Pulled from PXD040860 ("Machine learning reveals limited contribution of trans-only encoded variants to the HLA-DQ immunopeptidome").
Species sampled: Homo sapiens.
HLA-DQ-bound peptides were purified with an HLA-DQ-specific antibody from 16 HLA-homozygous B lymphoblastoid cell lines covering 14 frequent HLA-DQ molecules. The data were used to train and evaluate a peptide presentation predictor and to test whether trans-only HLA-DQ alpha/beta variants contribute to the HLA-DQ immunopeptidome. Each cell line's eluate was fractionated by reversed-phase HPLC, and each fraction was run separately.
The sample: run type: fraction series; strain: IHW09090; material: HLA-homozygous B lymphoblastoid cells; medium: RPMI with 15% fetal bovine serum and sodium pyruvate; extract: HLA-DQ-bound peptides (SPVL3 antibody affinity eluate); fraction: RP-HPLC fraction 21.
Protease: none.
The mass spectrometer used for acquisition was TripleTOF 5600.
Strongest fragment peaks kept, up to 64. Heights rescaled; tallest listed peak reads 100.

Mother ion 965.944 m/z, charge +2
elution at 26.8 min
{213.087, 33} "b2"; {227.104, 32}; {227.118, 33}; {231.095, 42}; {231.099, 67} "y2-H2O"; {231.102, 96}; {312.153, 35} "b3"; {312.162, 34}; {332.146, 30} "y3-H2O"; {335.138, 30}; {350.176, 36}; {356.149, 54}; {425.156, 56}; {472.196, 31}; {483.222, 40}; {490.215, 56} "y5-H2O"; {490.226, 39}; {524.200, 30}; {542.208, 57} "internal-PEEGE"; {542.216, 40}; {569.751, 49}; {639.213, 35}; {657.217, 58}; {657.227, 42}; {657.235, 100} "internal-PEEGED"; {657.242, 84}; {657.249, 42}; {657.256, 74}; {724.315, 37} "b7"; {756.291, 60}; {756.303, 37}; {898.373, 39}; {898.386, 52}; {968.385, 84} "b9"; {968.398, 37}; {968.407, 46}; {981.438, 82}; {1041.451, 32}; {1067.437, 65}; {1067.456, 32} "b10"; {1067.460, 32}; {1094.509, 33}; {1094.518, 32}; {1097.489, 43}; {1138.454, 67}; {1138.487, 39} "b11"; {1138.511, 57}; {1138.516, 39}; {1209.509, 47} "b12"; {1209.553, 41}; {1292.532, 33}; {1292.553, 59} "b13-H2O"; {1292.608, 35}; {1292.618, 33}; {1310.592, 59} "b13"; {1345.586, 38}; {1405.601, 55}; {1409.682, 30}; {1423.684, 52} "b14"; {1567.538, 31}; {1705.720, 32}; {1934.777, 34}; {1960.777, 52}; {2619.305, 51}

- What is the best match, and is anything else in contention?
  DPVPEEGEDVAATISATET - 99%

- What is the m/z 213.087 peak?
  The ion b2 gives the peak at m/z 213.087; it corresponds to the first 2 residues (DP), charge 1+.

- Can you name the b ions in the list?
  b2, b3, b7, b9, b10, b11, b12, b13 and b14.

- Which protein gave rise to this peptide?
  Tumor protein D52 (TPD52, P55327), residues 52 to 70.